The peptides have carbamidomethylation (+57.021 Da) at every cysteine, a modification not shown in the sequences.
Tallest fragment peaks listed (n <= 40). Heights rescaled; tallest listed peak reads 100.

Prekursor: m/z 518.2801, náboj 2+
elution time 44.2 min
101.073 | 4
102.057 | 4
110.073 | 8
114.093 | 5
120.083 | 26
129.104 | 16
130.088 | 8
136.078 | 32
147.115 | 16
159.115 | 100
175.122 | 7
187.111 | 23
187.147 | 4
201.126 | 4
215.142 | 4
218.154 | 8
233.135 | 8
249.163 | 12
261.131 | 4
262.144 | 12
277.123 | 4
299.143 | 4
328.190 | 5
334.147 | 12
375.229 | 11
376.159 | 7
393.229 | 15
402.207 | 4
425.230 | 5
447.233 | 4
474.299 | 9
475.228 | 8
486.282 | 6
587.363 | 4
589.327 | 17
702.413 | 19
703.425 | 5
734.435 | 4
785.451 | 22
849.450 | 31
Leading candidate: SVM[+15.9949]IDVLDK (0.99)
Modifications: oxidation on M3
Theoretical neutral mass: 1034.5318 Da
Share of listed intensity explained: 71%
Bonds covered: 7 of 8
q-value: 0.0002
From protein: tRNA (guanine-N(7)-)-methyltransferase (trmB, A0A1D2L712)
Taxon: Brochothrix thermosphacta
Observed mass: 1034.546 Da
Fragment assignments: {"129.104": "y1-H2O", "130.088": "y1-NH3", "147.115": "y1", "159.115": "a2", "187.111": "b2", "233.135": "int. M[+15.9949]I-CO", "261.131": "int. M[+15.9949]I", "262.144": "y2", "328.190": "int. IDV", "334.147": "b3", "375.229": "y3", "376.159": "int. M[+15.9949]ID", "393.229": "y7-CH4SO 2+", "425.230": "y7 2+", "447.233": "b4", "474.299": "y4", "475.228": "int. VM[+15.9949]ID", "486.282": "p-CH4SO 2+", "589.327": "y5", "702.413": "y6", "785.451": "y7-CH4SO", "849.450": "y7"}

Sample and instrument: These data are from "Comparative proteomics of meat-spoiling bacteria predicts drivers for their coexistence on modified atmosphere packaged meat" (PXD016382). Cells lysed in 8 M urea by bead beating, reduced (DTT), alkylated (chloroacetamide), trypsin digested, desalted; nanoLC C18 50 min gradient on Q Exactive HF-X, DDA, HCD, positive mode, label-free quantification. Sample details: material: bacterial cells; medium: meat simulation medium; time: exponential growth phase. Protease used: trypsin. For these measurements the instrument was Q Exactive HF-X and fragmentation was done by HCD.